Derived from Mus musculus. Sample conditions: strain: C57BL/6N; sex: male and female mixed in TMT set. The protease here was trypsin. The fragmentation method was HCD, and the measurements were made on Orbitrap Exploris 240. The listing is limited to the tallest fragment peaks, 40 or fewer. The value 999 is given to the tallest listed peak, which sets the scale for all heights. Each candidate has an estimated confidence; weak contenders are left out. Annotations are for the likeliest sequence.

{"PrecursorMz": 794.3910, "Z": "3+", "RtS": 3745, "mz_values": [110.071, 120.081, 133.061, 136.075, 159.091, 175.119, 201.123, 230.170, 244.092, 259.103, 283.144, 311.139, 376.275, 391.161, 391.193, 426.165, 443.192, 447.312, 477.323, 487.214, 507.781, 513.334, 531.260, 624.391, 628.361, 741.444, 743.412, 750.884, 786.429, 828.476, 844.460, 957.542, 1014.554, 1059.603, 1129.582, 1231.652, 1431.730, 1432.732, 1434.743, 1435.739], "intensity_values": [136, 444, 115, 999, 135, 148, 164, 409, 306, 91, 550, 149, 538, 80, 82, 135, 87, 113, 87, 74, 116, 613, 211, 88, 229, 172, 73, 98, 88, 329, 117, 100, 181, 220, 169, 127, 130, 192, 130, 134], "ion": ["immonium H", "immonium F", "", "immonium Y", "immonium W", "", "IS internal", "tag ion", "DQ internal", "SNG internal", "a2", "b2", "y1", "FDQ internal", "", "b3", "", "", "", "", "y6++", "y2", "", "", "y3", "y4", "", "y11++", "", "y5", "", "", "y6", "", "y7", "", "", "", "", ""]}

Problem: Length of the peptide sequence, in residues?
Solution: 18 amino acid residues.

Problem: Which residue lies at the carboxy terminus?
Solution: Lysine [K].

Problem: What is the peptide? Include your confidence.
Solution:
* YFDQVDISNGLDWSLDHK(+229.16), 0.99